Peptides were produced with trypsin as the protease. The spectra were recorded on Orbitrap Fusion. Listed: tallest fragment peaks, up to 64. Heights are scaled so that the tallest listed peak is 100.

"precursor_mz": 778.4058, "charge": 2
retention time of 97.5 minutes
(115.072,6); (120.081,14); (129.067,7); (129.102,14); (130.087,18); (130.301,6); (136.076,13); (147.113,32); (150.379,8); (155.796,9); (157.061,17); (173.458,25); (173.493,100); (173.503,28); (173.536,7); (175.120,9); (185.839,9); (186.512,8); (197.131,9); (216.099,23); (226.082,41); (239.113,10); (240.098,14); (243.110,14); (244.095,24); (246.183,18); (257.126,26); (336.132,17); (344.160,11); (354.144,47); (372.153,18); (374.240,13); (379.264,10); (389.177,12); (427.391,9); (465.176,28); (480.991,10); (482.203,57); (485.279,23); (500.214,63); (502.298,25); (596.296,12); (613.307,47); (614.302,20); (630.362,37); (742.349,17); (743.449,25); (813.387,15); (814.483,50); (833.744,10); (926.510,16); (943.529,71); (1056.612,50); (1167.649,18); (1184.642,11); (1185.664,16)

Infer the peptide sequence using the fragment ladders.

In neutral form, the 2+ precursor at m/z 778.4058 has a mass of 1554.797 Da.

y series, read from the C-terminus, starting from water plus a proton (19.018):
y1 147.113: +128.095 = K
y2 246.183: +99.070 = V
y3 374.240: +128.057 = Q
y4 502.298: +128.058 = Q
y5 630.362: +128.064 = Q
y6 743.449: +113.087 = L/I
y7 814.483: +71.034 = A
y8 943.529: +129.046 = E
y9 1056.612: +113.083 = L/I
Taking the last y ion from MH+ leaves 499.19 = residues not identified by this step

With a proton (1.007) as the starting point, the b ladder from the N-terminus reads:
b1 157.061: +156.054 = Q with the terminal +27.99
b2 244.095: +87.034 = S
b3 372.153: +128.058 = Q
b4 500.214: +128.061 = Q
b5 613.307: +113.093 = L/I
b6 742.349: +129.042 = E
b7 813.387: +71.038 = A

The peptide [+27.9949]-QSQQLEALQQQVK is the match, with a theoretical mass of 1554.800 Da. The steps do not tell L from I, so the letters chosen there are not shown by the ladders.

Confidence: 0.90
Assigned peaks: y1 = 147.113, y2 = 246.183, y3 = 374.240, y4 = 502.298, y5 = 630.362, y6 = 743.449, y7 = 814.483, y8 = 943.529, y9 = 1056.612, b1 = 157.061, b2 = 244.095, b3 = 372.153, b4 = 500.214, b5 = 613.307, b6 = 742.349, b7 = 813.387, y1-H2O = 129.102, y1-NH3 = 130.087, y4-NH3 = 485.279, y8-NH3 = 926.510, y10-NH3 = 1167.649, b2-H2O = 226.082, b3-H2O = 354.144, b4-H2O = 482.203, a1 = 129.067, a2 = 216.099, a3 = 344.160, internal QQ = 257.126